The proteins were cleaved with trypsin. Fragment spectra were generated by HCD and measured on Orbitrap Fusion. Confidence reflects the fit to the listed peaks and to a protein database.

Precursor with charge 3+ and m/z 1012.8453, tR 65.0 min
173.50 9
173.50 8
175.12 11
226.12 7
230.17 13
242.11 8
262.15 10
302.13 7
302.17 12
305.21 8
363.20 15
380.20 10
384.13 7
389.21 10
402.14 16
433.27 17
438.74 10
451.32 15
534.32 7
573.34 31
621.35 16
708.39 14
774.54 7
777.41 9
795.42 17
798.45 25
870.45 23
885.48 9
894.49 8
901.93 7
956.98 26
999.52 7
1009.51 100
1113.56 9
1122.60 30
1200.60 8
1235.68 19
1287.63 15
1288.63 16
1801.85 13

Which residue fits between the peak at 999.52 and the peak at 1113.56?
Measured gap 114.04 versus residue mass 114.04: a match to asparagine (N).

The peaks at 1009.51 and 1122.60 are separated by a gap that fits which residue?
For a gap of 113.09, the match is leucine or isoleucine (L/I), with residue mass 113.08.

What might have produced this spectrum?
#1 (tmtpro)-QTSSSVDIIPGSC(cam)ISSNNSPQPLTSR - confident

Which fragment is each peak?
175.12,y(1)+
262.15,y(2)+
363.20,y(3)+
573.34,y(5)+
798.45,y(7)+
885.48,y(8)+
999.52,y(9)+
1113.56,y(10)+
1200.60,y(11)+
1287.63,y(12)+
1801.85,y(17)+
433.27,b(1)+
534.32,b(2)+
621.35,b(3)+
708.39,b(4)+
795.42,b(5)+
894.49,b(6)+
1009.51,b(7)+
1122.60,b(8)+
1235.68,b(9)+
777.41,b(5)-H2O+
226.12,internal PQ
242.11,internal PGS
302.13,internal SVD
402.14,internal PGSC(cam)
305.21,tag ion
1288.63,y(12)+ iso1

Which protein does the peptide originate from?
Metabotropic glycine receptor (Gpr158, D4A6L0), residues 1139 to 1164.

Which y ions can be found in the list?
y1, y2, y3, y5, y7, y8, y9, y10, y11, y12 and y17.

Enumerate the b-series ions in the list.
b1, b2, b3, b4, b5, b6, b7, b8 and b9.

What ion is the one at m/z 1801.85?
Peak m/z 1801.85 -> y(17)+: the last 17 residues (PGSCISSNNSPQPLTSR), charge 1+.